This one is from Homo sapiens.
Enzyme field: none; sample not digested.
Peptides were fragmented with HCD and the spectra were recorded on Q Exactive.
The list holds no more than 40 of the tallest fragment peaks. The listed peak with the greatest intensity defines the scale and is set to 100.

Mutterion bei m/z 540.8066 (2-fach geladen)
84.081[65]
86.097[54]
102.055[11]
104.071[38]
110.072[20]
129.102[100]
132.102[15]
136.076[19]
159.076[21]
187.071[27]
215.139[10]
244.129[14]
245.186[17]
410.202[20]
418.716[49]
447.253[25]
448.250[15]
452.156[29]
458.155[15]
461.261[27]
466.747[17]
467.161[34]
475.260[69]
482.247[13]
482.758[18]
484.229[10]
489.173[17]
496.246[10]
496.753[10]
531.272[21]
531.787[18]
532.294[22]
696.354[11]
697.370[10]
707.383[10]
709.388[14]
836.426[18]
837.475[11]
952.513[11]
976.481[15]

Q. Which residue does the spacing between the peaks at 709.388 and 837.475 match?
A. That is a gap of 128.087, so it matches lysine (K) (residue mass 128.095).

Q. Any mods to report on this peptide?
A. No.

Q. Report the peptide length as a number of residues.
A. It contains 9 residues.

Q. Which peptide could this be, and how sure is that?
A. KDKPTHEIL, very strong

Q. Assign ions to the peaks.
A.
84.081	imm K-NH3
86.097	imm L/I
102.055	imm E
110.072	imm H
132.102	y1
244.129	b2
245.186	y2
410.202	b7-NH3 2+
418.716	b7 2+
466.747	b8-NH3 2+
475.260	b8 2+
532.294	p-NH3 2+
707.383	b6
709.388	y6
836.426	b7
837.475	y7
952.513	y8